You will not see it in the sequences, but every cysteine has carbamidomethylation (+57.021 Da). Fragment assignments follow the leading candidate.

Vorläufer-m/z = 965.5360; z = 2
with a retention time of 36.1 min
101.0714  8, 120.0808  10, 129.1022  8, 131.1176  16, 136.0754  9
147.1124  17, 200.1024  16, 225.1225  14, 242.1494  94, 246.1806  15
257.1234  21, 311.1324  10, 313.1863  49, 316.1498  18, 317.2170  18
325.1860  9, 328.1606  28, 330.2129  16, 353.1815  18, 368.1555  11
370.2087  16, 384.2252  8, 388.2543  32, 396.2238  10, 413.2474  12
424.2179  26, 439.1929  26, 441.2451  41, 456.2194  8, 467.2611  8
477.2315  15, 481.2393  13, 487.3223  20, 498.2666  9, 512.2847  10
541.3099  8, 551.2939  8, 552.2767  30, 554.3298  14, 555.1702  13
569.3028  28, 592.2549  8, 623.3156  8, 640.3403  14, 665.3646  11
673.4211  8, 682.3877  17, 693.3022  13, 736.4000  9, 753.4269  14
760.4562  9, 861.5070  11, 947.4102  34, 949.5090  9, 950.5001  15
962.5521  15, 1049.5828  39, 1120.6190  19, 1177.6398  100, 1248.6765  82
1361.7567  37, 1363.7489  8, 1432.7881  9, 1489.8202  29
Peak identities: 147.1124 -> y1+ +K, 246.1806 -> y2+ +V, 317.2170 -> y3+ +A, 388.2543 -> y4+ +A, 487.3223 -> y5+ +V, 673.4211 -> y7+ +SV, 760.4562 -> y8+ +S, 861.5070 -> y9+ +T, 962.5521 -> y10+ +T, 1049.5828 -> y11+ +S, 1120.6190 -> y12+ +A, 1177.6398 -> y13+ +G, 1248.6765 -> y14+ +A, 1361.7567 -> y15+ +L, 1432.7881 -> y16+ +A, 1489.8202 -> y17+ +G, 242.1494 -> b2+ +LQ, 313.1863 -> b3+ +A, 441.2451 -> b4+ +Q, 498.2666 -> b5+ +G, 569.3028 -> b6+ +A, 682.3877 -> b7+ +L, 753.4269 -> b8+ +A, 129.1022 -> y1-H2O+, 225.1225 -> b2-NH3+, 424.2179 -> b4-NH3+, 481.2393 -> b5-NH3+, 551.2939 -> b6-H2O+, 552.2767 -> b6-NH3+, 665.3646 -> b7-NH3+, 736.4000 -> b8-NH3+, 950.5001 -> b11-H2O+, 413.2474 -> a4+, 541.3099 -> a6+, 200.1024 -> QA internal, 257.1234 -> AQG internal, 328.1606 -> QAQ internal, 370.2087 -> QGAL internal, 101.0714 -> imm(Q)
Best hit: LQAQGALAGASTTSSVVAAVK
How sure: very strong, 99%
Next best: none in contention
Molecular formula: C82H144N24O29
Monoisotopic mass: 1929.0531 Da
Mass error: +2.2 ppm
Backbone bonds with an ion: 18 of 20
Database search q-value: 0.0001
Measured neutral mass: 1929.057 Da

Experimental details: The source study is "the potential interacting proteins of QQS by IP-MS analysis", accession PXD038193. Species of origin: Arabidopsis thaliana. Conditions of this sample: material: anthers; time: flower stage 12-15; genotype: QQS overexpression (35S:QQS-Flag); extract: anti-FLAG immunoprecipitation. The digestion used trypsin. The instrument in this experiment was LTQ; ions were fragmented by HCD.